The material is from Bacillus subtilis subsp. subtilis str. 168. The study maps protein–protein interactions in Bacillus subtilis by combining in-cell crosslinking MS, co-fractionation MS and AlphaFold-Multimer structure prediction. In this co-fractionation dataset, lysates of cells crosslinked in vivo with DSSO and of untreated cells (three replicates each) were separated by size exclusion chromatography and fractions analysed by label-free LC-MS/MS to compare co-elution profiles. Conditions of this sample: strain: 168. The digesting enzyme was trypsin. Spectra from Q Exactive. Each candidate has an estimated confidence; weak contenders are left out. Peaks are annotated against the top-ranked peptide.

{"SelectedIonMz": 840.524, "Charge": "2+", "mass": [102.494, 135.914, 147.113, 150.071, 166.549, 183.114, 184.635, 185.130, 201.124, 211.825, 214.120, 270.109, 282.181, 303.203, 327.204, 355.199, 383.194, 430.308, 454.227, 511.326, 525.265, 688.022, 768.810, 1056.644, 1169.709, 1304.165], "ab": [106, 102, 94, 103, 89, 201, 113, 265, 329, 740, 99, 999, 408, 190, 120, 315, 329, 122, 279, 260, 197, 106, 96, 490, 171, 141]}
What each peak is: 147.113 [y1], 430.308 [y4], 1056.644 [y11], 185.130 [b2], 511.326 [b5], 201.124 [y2-NH3], 327.204 [int(IVN)]
Top candidate: AIVNLIGNGIATIIVAK (90%)
Intensity explained: 26%
Backbone bonds with an ion: 5 of 16
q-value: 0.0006
Source protein: C4-dicarboxylate transport protein (dctA, P96603)